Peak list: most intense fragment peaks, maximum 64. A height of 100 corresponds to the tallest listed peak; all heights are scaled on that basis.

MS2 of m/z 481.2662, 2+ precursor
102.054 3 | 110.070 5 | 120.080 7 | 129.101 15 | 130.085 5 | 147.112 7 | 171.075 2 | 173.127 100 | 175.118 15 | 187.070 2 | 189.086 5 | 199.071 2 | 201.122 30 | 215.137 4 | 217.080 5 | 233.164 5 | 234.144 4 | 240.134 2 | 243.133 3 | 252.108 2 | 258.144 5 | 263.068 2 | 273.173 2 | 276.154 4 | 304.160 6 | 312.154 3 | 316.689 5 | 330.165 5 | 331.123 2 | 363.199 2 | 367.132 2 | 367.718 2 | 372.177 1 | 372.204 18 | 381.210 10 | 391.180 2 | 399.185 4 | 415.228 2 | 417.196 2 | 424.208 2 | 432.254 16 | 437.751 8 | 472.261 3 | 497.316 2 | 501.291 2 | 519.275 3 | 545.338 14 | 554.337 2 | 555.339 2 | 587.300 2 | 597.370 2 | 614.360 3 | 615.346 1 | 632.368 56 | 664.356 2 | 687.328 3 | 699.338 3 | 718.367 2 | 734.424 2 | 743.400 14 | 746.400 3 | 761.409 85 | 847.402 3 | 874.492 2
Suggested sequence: SLESLKER (0.99)
Elemental formula: C40H72N12O15
Calculated mass: 960.5240 Da
Precursor error: -6.4 ppm
Matched intensity: 81%
Cleavages seen: 7 of 7
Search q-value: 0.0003
Protein: AAA ATPase (Fjoh_4877, A5FA88)
Location: 94-101
Precursor neutral mass: 960.518 Da
Residues whose order the peaks leave open: none
Peaks accounted for: imm E = 102.054; a(2) = 173.127; y(1) = 175.118; internal ES-CO = 189.086; internal ES-H2O = 199.071; b(2) = 201.122; internal LE-CO = 215.137; internal ES = 217.080; internal KE-H2O = 240.134; internal LE = 243.133; internal KE = 258.144; y(4)(2+) = 273.173; y(2) = 304.160; b(3)-H2O = 312.154; y(5)(2+) = 316.689; b(3) = 330.165; y(6)-H2O(2+) = 372.204; y(6)(2+) = 381.210; b(4)-H2O = 399.185; y(3)-NH3 = 415.228; b(4) = 417.196; y(3) = 432.254; y(7)(2+) = 437.751; parent-H2O(2+) = 472.261; y(4) = 545.338; y(5)-H2O = 614.360; y(5)-NH3 = 615.346; y(5) = 632.368; y(6)-H2O = 743.400; y(6) = 761.409; y(7) = 874.492

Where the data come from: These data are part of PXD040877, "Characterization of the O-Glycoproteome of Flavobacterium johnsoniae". The sample is from Flavobacterium johnsoniae UW101. Conditions of this sample: strain: UW101; material: soluble fraction; extract: SDS-PAGE gel bands, trypsin digest. The peptides come from proteins digested with trypsin. Which instrument? Orbitrap Fusion Lumos.